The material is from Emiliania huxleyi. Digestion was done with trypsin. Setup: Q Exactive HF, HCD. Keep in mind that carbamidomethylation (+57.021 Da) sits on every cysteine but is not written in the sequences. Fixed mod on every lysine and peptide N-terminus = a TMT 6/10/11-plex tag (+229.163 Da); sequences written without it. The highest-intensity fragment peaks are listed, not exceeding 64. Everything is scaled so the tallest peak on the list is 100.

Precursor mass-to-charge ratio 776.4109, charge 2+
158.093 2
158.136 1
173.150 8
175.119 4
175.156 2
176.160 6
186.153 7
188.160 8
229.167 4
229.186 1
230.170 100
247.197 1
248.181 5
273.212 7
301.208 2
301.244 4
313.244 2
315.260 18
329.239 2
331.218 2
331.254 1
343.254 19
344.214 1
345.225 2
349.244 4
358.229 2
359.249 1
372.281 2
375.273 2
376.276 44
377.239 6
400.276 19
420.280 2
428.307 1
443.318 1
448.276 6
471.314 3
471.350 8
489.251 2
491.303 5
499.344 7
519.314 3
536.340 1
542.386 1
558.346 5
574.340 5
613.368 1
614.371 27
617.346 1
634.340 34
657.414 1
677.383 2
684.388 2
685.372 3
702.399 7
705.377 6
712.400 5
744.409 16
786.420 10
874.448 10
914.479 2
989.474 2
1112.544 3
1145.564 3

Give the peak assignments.
230.170: tag ion
376.276: y1
614.371: b4
400.276: b2
343.254: b1
315.260: a1
744.409: precursor-CH4SO^2
786.420: b6
874.448: y6-CH4SO
471.350: a3
499.344: b3
702.399: y4-CH4SO
491.303: y2
574.340: y3-CH4SO
1145.564: y9-CH4SO
1112.544: b9-CH4SO
989.474: y7-CH4SO
372.281: a2
914.479: b7
359.249: y1-NH3

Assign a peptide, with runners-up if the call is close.
LGVDGDQM(+15.99)DK
Probability: 99%

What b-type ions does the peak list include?
b1, b2, b3, b4, b6 and b7.

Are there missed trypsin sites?
The peptide contains none.

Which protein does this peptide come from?
Nucleoside-diphosphate kinase (EMIHUDRAFT_471332, R1B267), residues 251 to 260 (not unique: other genes encoding it, 1).